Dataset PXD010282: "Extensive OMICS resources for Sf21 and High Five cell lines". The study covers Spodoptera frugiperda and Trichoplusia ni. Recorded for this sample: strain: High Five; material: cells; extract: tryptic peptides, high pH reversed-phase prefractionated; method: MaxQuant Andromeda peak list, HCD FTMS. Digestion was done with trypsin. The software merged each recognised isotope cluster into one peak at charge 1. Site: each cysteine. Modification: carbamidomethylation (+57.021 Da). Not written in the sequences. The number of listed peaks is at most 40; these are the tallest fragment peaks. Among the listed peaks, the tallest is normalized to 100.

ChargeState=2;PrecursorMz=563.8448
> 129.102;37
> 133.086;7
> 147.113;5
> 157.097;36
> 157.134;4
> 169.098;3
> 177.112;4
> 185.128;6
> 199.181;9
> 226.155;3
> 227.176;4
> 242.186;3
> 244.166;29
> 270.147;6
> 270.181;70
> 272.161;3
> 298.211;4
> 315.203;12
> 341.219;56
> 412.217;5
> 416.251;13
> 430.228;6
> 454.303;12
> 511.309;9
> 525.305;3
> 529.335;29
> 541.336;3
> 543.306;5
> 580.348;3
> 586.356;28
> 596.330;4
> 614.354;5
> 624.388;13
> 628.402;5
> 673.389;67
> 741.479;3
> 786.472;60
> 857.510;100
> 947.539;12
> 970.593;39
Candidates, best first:
* (carb)-IIALSGITAPK | high
Modifications: carbamylation on the N-terminus; Formula: C51H91N13O15; Calculated monoisotopic mass: 1125.6758 Da; Share of listed intensity explained: 87%; Bond coverage: 10 of 10; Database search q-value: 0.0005; Source protein: Staphylococcal nuclease domain-containing protein 1 (LOC113498757, A0A7E5W287); Species: Trichoplusia ni; Measured neutral mass: 1125.675 Da; Stretches of unproven order: none
Annotation: a1 at 129.102; y1 at 147.113; b1 at 157.097; internal IA-CO at 157.134; internal AP at 169.098; internal IA at 185.128; y2-H2O at 226.155; a2 at 242.186; y2 at 244.166; internal TAP at 270.147; b2 at 270.181; internal ALS at 272.161; internal IAL at 298.211; y3 at 315.203; b3 at 341.219; y4 at 416.251; b4 at 454.303; y5 at 529.335; b5 at 541.336; b6-H2O at 580.348; y6 at 586.356; y7 at 673.389; y8 at 786.472; y9 at 857.510; y10 at 970.593